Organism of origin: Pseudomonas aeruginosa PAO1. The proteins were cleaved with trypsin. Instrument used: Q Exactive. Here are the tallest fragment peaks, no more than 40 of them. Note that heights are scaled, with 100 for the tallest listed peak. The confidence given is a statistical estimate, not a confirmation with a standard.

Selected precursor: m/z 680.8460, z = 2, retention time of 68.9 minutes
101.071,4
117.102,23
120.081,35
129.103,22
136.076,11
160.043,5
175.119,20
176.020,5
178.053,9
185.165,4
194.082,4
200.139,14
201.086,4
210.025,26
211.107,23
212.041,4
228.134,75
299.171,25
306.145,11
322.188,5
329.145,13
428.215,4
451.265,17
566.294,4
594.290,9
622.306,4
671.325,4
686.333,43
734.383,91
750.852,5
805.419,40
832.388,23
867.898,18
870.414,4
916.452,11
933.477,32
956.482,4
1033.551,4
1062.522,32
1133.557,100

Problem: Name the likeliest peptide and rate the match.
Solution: VQAEQAPADYIR
Estimated probability: 0.99

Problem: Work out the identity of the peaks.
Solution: 175.119 [y1]; 451.265 [y3]; 566.294 [y4]; 734.383 [y6]; 805.419 [y7]; 933.477 [y8]; 1062.522 [y9]; 1133.557 [y10]; 228.134 [b2]; 299.171 [b3]; 428.215 [b4]; 916.452 [y8-NH3]; 622.306 [y11-H2O++]; 211.107 [b2-NH3]; 200.139 [a2]; 201.086 [internal-AE]; 329.145 [internal-QAE]; 101.071 [imm(Q)]; 136.076 [imm(Y)]

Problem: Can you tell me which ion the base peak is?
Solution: The ion y10 gives the peak at m/z 1133.557; it corresponds to the last 10 residues (AEQAPADYIR), charge 1+.

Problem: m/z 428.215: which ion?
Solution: Identity of m/z 428.215: b4 - the first 4 residues (VQAE), charge 1+.

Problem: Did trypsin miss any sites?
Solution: No missed cleavages.